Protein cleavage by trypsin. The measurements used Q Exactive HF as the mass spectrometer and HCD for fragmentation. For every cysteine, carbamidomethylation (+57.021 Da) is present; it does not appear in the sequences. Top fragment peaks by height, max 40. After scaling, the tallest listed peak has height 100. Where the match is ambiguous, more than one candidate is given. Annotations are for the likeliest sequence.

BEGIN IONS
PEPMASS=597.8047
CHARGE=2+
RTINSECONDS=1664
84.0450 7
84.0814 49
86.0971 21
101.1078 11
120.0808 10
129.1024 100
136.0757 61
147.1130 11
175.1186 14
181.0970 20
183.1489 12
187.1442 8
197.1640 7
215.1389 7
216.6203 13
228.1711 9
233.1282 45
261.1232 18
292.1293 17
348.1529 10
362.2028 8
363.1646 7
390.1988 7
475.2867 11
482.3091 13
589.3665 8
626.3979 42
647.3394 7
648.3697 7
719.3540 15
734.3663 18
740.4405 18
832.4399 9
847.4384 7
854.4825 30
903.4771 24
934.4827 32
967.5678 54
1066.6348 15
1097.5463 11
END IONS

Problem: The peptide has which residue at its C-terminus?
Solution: K, lysine.

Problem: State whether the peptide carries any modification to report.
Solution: Negative.

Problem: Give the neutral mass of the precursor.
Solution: It is 1193.595 Da, since (m/z − 1.00728) × 2 gives that value.

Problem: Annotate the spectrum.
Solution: y_1 +K at 147.11, y_4 +GGT at 362.20, y_5 +L at 475.29, y_7 +GD at 647.34, y_8 +S at 734.37, y_10 +SL at 934.48, y_11 +Y at 1097.55, b_2 +PY at 261.12, b_3 +S at 348.15, y_1-H2O at 129.10, a_2 at 233.13, imm K-NH3 at 84.08, imm L/I at 86.10, imm K at 101.11, imm Y at 136.08

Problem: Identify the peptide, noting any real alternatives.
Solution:
#1 PYSLSGDLGGTK (99%)

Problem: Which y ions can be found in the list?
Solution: y1, y4, y5, y7, y8, y10 and y11.

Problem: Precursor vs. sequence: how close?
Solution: The error is +1.7 ppm relative to the theoretical m/z of 597.8037.

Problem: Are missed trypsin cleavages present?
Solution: No missed sites.

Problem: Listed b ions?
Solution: b2 and b3.